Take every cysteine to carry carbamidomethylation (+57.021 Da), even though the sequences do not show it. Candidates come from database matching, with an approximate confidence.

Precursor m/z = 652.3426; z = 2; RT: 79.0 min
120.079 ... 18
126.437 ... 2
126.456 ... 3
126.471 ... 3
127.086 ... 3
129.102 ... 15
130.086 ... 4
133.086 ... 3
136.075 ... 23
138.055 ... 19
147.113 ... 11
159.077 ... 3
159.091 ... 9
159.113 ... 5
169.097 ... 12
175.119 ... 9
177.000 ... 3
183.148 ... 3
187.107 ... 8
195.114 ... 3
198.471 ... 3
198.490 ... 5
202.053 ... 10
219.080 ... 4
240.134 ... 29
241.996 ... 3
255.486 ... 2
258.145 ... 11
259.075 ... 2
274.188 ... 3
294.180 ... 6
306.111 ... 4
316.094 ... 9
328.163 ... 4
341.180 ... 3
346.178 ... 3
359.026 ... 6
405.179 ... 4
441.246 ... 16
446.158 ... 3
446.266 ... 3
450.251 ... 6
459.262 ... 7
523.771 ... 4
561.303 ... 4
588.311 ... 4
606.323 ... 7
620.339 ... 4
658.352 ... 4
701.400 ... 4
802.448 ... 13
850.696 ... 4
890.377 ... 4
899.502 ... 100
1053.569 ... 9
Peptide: VSAM(+15.99)PTFLFFK
Probability correct: 99%
Runners-up: none
Mass error: +1.9 ppm
Matched intensity: 66%
Bonds covered: 8 of 10
Species: Sordaria macrospora
Peak annotations:
120.079  imm F
129.102  y1-H2O
130.086  y1-NH3
147.113  y1
159.077  SA internal
159.113  a2
169.097  b2-H2O
187.107  b2
219.080  AM(+15.99) internal
240.134  b3-H2O
258.145  b3
294.180  y2
306.111  SAM(+15.99) internal
341.180  b4-CH4SO
405.179  b4
441.246  y3
450.251  y7^2
459.262  PTFL internal
523.771  y8^2
606.323  PTFLF internal
620.339  prec-CH4SO^2
701.400  y5
802.448  y6
899.502  y7
1053.569  y9-CH4SO

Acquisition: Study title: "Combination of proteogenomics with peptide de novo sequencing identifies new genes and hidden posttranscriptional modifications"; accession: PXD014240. Derived from Sordaria macrospora. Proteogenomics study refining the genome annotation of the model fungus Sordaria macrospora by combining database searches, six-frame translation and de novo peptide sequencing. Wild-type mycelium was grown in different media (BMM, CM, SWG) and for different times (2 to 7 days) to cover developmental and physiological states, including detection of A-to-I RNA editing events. Sample details: strain: R19027 (wild type); genotype: wild type; genome: PRJNA391581; material: mycelium; time: 7 days; medium: BMM liquid medium; method: trypsin digestion, pH 8. Protease: trypsin.